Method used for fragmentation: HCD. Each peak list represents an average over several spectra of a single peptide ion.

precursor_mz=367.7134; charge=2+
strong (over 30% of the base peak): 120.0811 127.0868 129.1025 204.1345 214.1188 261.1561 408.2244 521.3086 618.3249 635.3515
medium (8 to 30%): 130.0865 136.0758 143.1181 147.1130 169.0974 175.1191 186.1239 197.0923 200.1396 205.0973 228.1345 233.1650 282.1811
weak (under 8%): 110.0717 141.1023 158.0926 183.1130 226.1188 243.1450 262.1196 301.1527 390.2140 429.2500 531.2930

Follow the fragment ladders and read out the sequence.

At charge 2+, a precursor m/z of 367.7134 gives a neutral mass of 733.412 Da.

y ladder, starting at 19.018 for water plus a proton, read from the C-terminus:
y1 147.1130: +128.0952 = K
y2 204.1345: +57.0215 = G
y3 261.1561: +57.0216 = G
y4 408.2244: +147.0683 = F
y5 521.3086: +113.0842 = L/I
y6 635.3515: +114.0429 = N
Remainder from the last y ion to MH+: 99.07 = V

The b-ion series, read from the N-terminus, with a start of 1.007 (one proton):
b2 214.1188: +213.1115 = a gap that may be G + R, or N + V (this step gives no order)
b(n) 531.2930: +317.1742 = an unread stretch
Mass difference, last b ion to MH+ minus H2O: 185.12 = a gap that may be G + K (this step gives no order)

We match the spectrum to VNIFGGK, calculated mass 733.412 Da. The mass differences alone cannot distinguish L from I.

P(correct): 99%
Peak assignments: y4 408.22, y3 261.16, y6 635.35, b2 214.12, y5 521.31, y6-NH3 618.32, y1-H2O 129.10, imm(F) 120.08, y2 204.13, y1 147.11, b2-NH3 197.09, a2 186.12, int. NI-CO 200.14, int. NI 228.13, y1-NH3 130.09, int. FG 205.10, b5 531.29, y3-H2O 243.15, y4-H2O 390.21, int. FGG 262.12